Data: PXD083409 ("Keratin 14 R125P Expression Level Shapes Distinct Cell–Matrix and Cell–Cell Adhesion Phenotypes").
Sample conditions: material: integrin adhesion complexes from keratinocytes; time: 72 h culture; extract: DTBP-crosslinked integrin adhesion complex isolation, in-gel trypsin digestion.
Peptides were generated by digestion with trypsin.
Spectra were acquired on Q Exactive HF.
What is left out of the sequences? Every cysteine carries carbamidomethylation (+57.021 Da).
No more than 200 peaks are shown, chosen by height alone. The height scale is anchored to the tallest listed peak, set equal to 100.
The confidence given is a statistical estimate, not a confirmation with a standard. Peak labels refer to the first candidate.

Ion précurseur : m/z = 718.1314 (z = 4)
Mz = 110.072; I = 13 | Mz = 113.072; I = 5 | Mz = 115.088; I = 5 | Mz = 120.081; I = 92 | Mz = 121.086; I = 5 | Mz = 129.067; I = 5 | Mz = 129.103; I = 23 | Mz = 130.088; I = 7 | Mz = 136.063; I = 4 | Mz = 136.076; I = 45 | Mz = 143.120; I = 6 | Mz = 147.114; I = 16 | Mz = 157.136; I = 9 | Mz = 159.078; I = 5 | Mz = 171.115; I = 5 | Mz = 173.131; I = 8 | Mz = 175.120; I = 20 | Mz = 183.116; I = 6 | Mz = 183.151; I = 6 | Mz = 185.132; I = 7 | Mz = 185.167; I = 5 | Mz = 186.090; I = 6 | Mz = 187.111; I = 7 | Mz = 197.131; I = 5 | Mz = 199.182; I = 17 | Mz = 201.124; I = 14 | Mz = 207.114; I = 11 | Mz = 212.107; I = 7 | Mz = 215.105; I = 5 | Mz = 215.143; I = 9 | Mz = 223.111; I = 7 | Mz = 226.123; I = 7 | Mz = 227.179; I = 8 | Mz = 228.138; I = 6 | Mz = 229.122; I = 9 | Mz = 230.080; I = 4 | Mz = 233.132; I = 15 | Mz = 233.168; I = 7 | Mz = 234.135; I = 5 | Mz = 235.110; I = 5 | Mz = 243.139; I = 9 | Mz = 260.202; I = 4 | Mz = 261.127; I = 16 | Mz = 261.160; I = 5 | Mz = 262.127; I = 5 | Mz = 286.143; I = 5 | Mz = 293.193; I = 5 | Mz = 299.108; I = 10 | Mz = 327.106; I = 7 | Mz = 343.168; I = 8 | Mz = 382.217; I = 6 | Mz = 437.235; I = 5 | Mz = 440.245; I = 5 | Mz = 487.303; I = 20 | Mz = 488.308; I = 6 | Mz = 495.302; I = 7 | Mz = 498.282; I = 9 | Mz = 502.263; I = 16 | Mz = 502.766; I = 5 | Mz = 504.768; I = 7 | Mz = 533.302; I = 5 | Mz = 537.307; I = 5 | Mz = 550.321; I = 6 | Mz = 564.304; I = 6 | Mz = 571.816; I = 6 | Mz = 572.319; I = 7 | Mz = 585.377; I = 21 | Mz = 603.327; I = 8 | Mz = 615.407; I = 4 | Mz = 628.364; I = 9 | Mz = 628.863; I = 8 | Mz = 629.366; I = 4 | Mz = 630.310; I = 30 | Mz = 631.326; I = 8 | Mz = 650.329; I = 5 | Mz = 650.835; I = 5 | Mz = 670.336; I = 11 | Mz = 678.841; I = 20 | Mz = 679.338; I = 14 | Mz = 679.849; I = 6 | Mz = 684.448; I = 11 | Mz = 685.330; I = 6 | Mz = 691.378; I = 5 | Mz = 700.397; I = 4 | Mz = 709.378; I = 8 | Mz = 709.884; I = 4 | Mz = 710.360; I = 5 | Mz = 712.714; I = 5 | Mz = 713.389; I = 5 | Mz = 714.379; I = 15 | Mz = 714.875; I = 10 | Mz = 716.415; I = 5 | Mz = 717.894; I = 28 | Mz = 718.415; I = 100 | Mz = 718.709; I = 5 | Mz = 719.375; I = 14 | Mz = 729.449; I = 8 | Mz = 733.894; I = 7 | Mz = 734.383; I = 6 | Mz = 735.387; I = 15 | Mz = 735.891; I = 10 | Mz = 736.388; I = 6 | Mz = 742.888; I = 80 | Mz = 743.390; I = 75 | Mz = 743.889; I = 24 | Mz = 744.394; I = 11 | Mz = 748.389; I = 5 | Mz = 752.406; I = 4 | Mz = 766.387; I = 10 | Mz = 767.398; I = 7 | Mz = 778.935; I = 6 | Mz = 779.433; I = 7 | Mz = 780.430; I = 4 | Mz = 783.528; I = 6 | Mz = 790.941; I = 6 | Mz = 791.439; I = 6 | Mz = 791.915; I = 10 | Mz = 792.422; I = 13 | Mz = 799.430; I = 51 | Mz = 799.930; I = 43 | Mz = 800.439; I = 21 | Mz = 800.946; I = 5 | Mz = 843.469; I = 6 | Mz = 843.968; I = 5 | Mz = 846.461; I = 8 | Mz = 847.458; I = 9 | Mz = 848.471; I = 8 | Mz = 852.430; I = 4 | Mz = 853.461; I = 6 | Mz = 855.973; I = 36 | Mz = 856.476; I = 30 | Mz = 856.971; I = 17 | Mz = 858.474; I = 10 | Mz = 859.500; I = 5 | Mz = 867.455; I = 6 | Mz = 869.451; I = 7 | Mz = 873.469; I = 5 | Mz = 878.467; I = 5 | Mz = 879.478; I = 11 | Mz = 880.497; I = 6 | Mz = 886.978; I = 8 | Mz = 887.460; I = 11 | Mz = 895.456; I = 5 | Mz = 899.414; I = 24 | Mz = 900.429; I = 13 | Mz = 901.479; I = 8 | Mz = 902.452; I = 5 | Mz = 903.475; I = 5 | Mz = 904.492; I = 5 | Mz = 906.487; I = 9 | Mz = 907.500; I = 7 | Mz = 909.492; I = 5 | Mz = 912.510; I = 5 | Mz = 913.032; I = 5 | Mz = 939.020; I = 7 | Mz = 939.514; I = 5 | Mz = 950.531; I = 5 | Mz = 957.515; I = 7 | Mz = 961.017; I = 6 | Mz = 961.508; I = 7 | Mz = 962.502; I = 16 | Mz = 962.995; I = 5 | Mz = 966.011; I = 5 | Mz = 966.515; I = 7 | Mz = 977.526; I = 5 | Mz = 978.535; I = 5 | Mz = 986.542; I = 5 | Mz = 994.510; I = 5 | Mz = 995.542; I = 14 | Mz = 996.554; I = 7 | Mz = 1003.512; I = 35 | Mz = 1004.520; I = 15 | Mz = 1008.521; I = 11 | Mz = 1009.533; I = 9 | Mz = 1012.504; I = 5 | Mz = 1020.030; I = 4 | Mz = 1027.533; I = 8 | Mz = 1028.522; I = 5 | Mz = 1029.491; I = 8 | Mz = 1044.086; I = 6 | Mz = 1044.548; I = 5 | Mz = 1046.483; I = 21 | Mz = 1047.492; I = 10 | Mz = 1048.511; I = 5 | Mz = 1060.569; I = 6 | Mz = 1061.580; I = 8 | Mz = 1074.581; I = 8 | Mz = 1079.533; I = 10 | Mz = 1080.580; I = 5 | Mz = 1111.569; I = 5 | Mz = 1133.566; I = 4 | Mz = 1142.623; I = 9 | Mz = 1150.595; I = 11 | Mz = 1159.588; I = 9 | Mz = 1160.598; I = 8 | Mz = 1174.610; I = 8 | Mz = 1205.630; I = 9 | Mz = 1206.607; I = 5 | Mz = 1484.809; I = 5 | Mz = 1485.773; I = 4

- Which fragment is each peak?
  - 110.072: Imm-H
- 120.081: Imm-F
- 121.086: Imm-F+i
- 129.103: y1-H2O
- 130.088: y1-NH3
- 147.114: y1
- 157.136: a2
- 185.132: b2
- 187.111: y3-NH3(2+)
- 230.080: int. GGD
- 286.143: int. GDL
- 487.303: y4
- 488.308: y4+i
- 498.282: y8(2+)
- 571.816: y9(2+)
- 572.319: y9(2+)+i
- 615.407: y5
- 628.364: y10(2+)
- 628.863: y10(2+)+i
- 629.366: y10(2+)+2i
- 685.330: b6
- 714.379: y12(2+)
- 714.875: y12(2+)+i
- 729.449: y6
- 733.894: y13-H2O(2+)
- 734.383: y13-NH3(2+)
- 742.888: y13(2+)
- 743.390: y13(2+)+i
- 743.889: y13(2+)+2i
- 744.394: y13(2+)+3i
- 766.387: b7-H2O
- 799.430: y14(2+)
- 799.930: y14(2+)+i
- 847.458: y15-NH3(2+)
- 855.973: y15(2+)
- 856.476: y15(2+)+i
- 856.971: y15(2+)+2i
- 858.474: y7
- 899.414: b8
- 912.510: y16(2+)
- 977.526: y8-H2O
- 978.535: y8-H2O+i
- 995.542: y8
- 996.554: y8+i
- 1046.483: b9
- 1047.492: b9+i
- 1142.623: y9
- 1159.588: b10
- 1160.598: b10+i
- 1205.630: y21-H2O(2+)

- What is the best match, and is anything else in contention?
  1. LAQENEVDFILLGGDLFHENKPSRK: almost certain

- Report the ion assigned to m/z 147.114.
  The peak at m/z 147.114 comes from y1, that is, the last residue (K), charge 1+.